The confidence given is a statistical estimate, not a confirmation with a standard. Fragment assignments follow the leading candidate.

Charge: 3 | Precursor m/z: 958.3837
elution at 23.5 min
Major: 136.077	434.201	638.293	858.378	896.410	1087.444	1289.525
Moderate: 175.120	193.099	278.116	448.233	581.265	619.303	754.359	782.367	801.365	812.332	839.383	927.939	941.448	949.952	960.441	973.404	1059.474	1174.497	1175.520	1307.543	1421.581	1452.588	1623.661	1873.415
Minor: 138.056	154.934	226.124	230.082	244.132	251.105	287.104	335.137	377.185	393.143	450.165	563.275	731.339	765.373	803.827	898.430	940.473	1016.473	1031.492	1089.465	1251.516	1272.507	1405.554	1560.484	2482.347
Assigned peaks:
  175.120 y1 +R
  377.185 y3 +SD
  434.201 y4 +G
  581.265 y5 +F
  638.293 y6 +G
  801.365 y7 +Y
  858.378 y8 +G
  973.404 y9 +D
  1087.444 y10 +N
  1307.543 y12 +GY
  1421.581 y13 +N
  448.233 b4
  619.303 b7 +GGG
  782.367 b8 +Y
  839.383 b9 +G
  896.410 b10 +G
  1059.474 b11 +Y
  1174.497 b12 +D
  1289.525 b13 +D
  1452.588 b14 +Y
  1623.661 b16 +NG
  812.332 b16++
  1272.507 b13-NH3
  803.827 b16-NH3++
  278.116 internal-YN
  335.137 internal-YNG
  393.143 internal-DYN
  450.165 internal-DYNG
  136.077 Imm-Y
Candidate: RGAYGGGYGGYDDYNGYNDGYGFGSDR (prob. 99%)
Modified residues: none; Error: -3.2 ppm; Backbone bonds with an ion: 20 of 26; Taxon: Homo sapiens; Neutral mass: 2872.129 Da; Stretches of unproven order: R1-Y4, S25-D26

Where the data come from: This sample is of Homo sapiens origin. The sample: strain: LNCaP; material: cells; health: prostate cancer; genotype: overexpression of 3xFlag-VSTM2L; treatment: anti-Flag pull-down of VSTM2L; extract: anti-Flag immunoprecipitate, gel bands. Proteolysis: trypsin. Tandem mass spectra were obtained on Q Exactive HF by means of HCD fragmentation.